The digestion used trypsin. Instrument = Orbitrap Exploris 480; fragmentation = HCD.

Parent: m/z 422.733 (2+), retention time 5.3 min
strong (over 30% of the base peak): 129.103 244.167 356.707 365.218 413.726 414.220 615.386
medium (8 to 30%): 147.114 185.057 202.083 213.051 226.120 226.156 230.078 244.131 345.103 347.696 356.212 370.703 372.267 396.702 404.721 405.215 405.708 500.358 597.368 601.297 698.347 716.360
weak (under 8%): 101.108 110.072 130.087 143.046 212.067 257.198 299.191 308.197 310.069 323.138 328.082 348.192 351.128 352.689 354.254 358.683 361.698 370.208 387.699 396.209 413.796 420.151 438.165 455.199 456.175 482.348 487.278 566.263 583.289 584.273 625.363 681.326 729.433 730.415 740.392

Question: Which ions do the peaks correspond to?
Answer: 147.114 y1 +K, 244.167 y2 +P, 500.358 y4 +KK, 615.386 y5 +D, 308.197 y5²⁺, 729.433 y6 +N, 365.218 y6²⁺, 230.078 b2 +DN, 345.103 b3 +D, 601.297 b5 +KK, 698.347 b6 +P, 129.103 y1-H2O, 130.087 y1-NH3, 226.156 y2-H2O, 354.254 y3-H2O, 482.348 y4-H2O, 299.191 y5-H2O²⁺, 356.212 y6-H2O²⁺, 356.707 y6-NH3²⁺, 212.067 b2-H2O, 213.051 b2-NH3, 328.082 b3-NH3, 456.175 b4-NH3, 583.289 b5-H2O, 584.273 b5-NH3, 681.326 b6-NH3, 202.083 a2, 413.726 precursor-H2O²⁺, 414.220 precursor-NH3²⁺, 244.131 internal DK, 257.198 internal KK, 101.108 K immonium

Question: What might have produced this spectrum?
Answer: DNDKKPK
ID confidence: 0.99

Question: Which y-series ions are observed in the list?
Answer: y1, y2, y4, y5 and y6.

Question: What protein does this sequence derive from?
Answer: Probable transcription termination protein NusA (nusA, Q6LXI5, Methanococcus maripaludis), residues 146 to 152.

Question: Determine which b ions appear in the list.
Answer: b2, b3, b5 and b6.

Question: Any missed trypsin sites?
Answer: Cleavage did not occur after K4; the total is 1.